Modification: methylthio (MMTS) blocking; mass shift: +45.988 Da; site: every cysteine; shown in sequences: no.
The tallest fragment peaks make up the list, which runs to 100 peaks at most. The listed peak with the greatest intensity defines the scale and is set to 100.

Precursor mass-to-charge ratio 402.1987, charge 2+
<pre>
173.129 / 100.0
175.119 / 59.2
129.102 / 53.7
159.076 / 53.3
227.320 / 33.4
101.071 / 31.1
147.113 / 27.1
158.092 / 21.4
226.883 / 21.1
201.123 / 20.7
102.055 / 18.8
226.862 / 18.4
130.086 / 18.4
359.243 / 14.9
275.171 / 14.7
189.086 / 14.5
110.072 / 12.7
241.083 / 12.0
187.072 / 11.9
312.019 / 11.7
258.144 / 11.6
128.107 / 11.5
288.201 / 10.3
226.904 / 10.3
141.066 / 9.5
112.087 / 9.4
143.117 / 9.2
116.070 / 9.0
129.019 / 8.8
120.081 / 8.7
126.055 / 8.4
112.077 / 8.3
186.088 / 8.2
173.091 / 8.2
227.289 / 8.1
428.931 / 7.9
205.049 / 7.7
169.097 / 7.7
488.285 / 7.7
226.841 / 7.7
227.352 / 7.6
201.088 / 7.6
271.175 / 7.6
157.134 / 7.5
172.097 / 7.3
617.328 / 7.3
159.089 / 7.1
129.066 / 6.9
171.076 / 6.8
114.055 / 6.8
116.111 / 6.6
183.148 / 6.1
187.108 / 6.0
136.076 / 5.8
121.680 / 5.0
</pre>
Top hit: DAEEALR
Confidence in the match: 95%
PTMs: none; Elemental formula: C32H54N10O14; Precursor mass error: +0.9 ppm; Explained intensity: 26%; Bond coverage: 5 of 6; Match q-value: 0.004; Neutral mass: 802.383 Da; Order not fixed by the main ion series: D1-A2
Identified fragments:
y1 175.119
a2 159.076
y1-17 158.092
immonium E 102.055
y3 359.243
b2 187.072
y2 288.201
immonium R-17 112.087
y4 488.285
y2-17 271.175
y5 617.328

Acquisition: Organism of origin: Homo sapiens. Recorded for this sample: strain: HEK293T; material: peroxisome immunoprecipitate; extract: anti-HA immunoprecipitation (PEROXO-IP); pool: Control-PEROXO and HA-PEROXO cells combined, high pH fractionated. Protease for the digest: trypsin. The instrument in this experiment was Q Exactive HF-X.